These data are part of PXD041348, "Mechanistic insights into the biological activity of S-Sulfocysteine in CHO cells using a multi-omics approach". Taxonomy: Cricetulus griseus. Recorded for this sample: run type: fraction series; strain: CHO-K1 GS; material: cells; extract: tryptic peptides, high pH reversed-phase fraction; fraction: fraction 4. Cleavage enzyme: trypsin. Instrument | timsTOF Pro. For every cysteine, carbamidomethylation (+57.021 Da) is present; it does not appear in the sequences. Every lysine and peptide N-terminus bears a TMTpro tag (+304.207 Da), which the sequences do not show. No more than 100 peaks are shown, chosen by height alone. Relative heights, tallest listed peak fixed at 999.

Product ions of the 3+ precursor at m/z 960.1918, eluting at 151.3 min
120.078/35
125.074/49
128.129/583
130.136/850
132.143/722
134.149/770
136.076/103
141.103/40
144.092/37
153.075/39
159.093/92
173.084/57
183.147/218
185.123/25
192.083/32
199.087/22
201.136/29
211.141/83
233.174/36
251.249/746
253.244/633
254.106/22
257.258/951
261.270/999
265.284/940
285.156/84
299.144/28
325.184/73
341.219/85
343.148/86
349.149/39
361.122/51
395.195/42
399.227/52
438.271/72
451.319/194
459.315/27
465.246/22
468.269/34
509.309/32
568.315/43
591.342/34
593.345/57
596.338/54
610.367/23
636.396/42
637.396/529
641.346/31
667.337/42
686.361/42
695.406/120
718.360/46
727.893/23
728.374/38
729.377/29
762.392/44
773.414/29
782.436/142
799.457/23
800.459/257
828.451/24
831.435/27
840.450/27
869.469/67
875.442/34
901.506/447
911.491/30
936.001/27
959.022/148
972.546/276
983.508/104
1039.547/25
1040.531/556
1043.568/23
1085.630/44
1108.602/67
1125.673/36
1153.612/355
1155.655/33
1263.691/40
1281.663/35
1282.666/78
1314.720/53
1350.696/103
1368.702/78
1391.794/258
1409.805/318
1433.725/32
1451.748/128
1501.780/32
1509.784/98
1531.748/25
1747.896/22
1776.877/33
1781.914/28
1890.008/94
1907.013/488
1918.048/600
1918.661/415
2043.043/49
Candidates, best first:
- YQVSSNGIQSTPLNLATYWK, firm
Formula: C119[13C]14H206N28[15N]4O38; Calculated monoisotopic mass: 2877.5522 Da; Explained intensity: 50%; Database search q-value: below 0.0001; Measured neutral mass: 2877.554 Da
Interpreted peaks:
128.129	tag reporter
130.136	tag reporter
132.143	tag reporter
134.149	tag reporter
136.076	Y immonium
159.093	W immonium
285.156	internal NGI
325.184	internal PLN
341.219	internal LNL
438.271	internal PLNL
451.319	y1
509.309	internal PLNLA
596.338	b2
637.396	y2
695.406	b3
782.436	b4
800.459	y3
869.469	b5
901.506	y4
972.546	y5
983.508	b6
1040.531	b7
1085.630	y6
1153.612	b8
1281.663	b9
1350.696	b10-H2O
1368.702	b10
1391.794	y9-H2O
1409.805	y9
1451.748	b11-H2O
1907.013	b15